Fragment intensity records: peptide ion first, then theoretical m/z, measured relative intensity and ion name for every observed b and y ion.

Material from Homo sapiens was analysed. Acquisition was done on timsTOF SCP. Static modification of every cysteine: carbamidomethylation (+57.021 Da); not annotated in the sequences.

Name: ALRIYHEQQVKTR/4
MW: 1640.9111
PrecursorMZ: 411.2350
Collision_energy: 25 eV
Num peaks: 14
276.167 692 y2
341.230 999 b3
404.262 582 y3
442.243 746 b7^2+
454.314 461 b4
503.330 845 y4
506.272 823 b8^2+
513.278 845 y8^2+
570.301 110 b9^2+
617.377 450 b5
651.352 472 y10^2+
754.436 220 b6
888.490 318 y7
1011.537 220 b8

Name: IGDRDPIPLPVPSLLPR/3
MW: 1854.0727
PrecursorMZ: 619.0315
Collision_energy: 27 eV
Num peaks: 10
341.716 613 y6^2+
432.732 999 b8^2+
439.777 742 y8^2+
489.274 594 b9^2+
498.340 346 y4
544.845 534 y10^2+
557.268 228 b5
682.425 376 y6
767.405 317 b7
991.630 504 y9

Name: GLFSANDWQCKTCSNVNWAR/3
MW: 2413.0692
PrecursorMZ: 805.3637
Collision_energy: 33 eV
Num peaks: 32
246.156 461 y2
318.181 683 b3
323.177 709 y5^2+
380.198 512 y6^2+
405.213 512 b4
432.235 376 y3
476.250 580 b5
503.730 572 y8^2+
546.278 819 y4
554.254 768 y9^2+
590.293 213 b6
618.301 999 y10^2+
645.347 589 y5
698.316 760 y11^2+
705.320 384 b7
759.390 341 y6
762.346 734 y12^2+
784.835 589 b13^2+
828.351 452 b14^2+
846.422 487 y7
855.385 589 y13^2+
885.372 418 b15^2+
891.400 350 b8
912.899 546 y14^2+
969.920 77 y15^2+
1005.439 794 y16^2+
1006.452 734 y8
1019.458 359 b9
1048.955 470 y17^2+
1107.500 333 y9
1122.489 512 y18^2+
1235.595 213 y10

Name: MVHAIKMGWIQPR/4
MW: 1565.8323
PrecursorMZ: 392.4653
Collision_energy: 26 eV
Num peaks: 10
220.110 495 b4^2+
272.172 726 y2
368.175 999 b3
400.230 393 y3
439.212 623 b4
444.231 367 y7^2+
513.314 546 y4
552.296 222 b5
811.432 179 b7
868.453 658 b8